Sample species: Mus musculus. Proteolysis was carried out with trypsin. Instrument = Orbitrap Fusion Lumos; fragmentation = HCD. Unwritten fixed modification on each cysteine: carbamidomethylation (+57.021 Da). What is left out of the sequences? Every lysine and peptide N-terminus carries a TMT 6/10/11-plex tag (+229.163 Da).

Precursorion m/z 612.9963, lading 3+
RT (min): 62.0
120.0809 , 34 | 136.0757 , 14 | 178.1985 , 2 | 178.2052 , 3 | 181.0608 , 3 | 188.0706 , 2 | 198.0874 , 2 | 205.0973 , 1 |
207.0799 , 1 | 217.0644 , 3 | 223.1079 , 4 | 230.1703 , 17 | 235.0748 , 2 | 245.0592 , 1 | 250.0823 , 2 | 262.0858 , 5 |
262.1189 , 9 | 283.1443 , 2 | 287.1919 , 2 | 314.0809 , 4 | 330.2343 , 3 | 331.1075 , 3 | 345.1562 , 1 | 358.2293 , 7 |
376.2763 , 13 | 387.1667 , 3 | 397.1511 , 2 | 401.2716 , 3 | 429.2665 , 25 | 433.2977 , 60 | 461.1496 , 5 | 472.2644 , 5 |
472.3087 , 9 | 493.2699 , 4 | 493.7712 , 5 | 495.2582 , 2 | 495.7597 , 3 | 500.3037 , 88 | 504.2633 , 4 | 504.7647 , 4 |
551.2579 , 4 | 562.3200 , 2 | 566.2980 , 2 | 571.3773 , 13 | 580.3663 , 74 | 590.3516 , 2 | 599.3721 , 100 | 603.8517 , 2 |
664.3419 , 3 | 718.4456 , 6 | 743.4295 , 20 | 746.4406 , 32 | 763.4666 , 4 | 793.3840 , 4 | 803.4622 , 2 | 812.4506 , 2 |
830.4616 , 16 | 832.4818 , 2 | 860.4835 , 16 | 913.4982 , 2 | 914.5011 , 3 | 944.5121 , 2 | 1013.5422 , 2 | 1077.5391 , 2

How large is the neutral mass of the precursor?
1835.967 Da; that is (m/z − 1.00728) times 3.

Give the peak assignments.
120.0809 = immonium F, 136.0757 = immonium Y, 205.0973 = int. FG, 207.0799 = int. M[+15.9949]S-CO, 217.0644 = int. M[+15.9949]S-H2O, 230.1703 = cleaved tag, 235.0748 = int. M[+15.9949]S, 262.0858 = int. NM[+15.9949], 262.1189 = int. FN, 287.1919 = b1, 330.2343 = a2, 358.2293 = b2, 376.2763 = y1, 401.2716 = a3, 429.2665 = b3, 433.2977 = y2, 472.3087 = a4, 500.3037 = b4, 571.3773 = a5, 580.3663 = y3, 599.3721 = b5, 718.4456 = a6, 743.4295 = y4, 746.4406 = b6, 812.4506 = y5-H2O, 830.4616 = y5, 860.4835 = b7, 913.4982 = y6-CH4SO

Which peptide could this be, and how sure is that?
#1 GAAAVFNM[+15.9949]SYFGK	99%